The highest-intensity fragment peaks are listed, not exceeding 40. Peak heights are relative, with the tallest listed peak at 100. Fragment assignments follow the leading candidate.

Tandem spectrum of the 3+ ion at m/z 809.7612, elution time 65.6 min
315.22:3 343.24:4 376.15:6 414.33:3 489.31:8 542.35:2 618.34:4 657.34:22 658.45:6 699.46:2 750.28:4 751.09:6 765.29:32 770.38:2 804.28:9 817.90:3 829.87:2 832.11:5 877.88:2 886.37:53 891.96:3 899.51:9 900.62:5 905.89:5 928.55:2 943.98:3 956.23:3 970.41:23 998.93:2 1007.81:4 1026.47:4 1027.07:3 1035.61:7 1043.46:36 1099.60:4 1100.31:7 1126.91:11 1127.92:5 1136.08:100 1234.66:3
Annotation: nothing assigned
Assignment: no reliable match
Neutral mass: 2426.262 Da

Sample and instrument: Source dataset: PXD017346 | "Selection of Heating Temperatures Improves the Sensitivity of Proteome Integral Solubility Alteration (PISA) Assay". The sample originates from Homo sapiens. The sample: material: cell line lysate. Protease for the digest: trypsin. Run on Orbitrap Fusion, fragmented with CID. Fragments were measured at unit resolution, so match them within 0.5 m/z.